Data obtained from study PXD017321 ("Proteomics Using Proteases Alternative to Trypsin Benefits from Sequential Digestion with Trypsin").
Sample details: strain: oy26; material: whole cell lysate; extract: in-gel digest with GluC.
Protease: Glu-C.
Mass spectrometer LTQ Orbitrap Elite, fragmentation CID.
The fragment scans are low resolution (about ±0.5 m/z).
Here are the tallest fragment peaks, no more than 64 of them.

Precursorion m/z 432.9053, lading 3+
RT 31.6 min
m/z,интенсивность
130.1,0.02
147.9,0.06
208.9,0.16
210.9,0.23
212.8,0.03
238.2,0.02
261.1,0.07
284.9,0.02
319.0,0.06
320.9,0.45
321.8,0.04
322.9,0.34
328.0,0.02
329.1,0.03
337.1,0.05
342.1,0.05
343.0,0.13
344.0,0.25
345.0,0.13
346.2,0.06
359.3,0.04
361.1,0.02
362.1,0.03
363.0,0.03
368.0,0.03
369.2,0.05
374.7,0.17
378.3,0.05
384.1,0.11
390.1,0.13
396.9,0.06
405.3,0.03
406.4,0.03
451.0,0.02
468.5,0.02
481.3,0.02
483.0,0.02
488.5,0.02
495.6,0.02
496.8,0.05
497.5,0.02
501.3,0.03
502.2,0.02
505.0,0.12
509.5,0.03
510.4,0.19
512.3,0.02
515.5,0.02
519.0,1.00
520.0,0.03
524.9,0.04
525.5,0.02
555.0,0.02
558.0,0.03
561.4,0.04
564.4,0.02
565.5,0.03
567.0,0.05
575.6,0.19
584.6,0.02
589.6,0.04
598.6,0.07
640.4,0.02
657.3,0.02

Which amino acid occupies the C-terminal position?
Glutamate, symbol E.

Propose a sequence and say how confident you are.
TSRIQAKNHLE (confident, 99%)

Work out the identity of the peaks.
y(1) 147.9, y(2) 261.1, y(5)++ 320.9, b(7)-H2O++ or b(10)+++ 384.1, y(4) 512.3, b(9)++ 519.0, b(10)++ 575.6, b(6) 657.3

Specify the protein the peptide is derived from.
Probable heat shock protein ssa1 (ssa1, Q10265), residues 531 to 541.